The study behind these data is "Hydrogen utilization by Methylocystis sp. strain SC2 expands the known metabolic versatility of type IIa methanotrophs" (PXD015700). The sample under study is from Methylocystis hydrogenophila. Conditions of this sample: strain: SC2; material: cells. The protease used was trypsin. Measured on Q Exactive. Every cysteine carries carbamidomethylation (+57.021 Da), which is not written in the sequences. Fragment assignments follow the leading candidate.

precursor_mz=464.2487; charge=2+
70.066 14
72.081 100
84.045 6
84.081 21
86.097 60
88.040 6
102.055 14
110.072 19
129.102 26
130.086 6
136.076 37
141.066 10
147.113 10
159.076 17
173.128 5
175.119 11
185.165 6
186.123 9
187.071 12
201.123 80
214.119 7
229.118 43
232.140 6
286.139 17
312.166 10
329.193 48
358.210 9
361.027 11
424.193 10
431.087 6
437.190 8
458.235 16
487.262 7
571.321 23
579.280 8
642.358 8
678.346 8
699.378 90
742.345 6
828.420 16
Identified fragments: 175.119 (y1 +R) | 232.140 (y2 +G) | 329.193 (y3 +P) | 458.235 (y4 +E) | 571.321 (y5 +L) | 642.358 (y6 +A) | 699.378 (y7 +G) | 828.420 (y8 +E) | 229.118 (b2 +VE) | 286.139 (b3 +G) | 312.166 (y3-NH3) | 678.346 (b7-H2O) | 201.123 (a2) | 159.076 (internal EG-CO) | 187.071 (internal EG) | 70.066 (imm P) | 72.081 (imm V) | 84.045 (imm E-H2O) | 86.097 (imm L/I) | 102.055 (imm E)
Matches:
1) VEGALEPGR	confident
Elemental formula: C39H66N12O14
Calculated monoisotopic mass: 926.4821 Da
Precursor mass error: +0.8 ppm
Matched intensity: 72%
Bond coverage: 8 of 8
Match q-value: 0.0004
Observed mass: 926.483 Da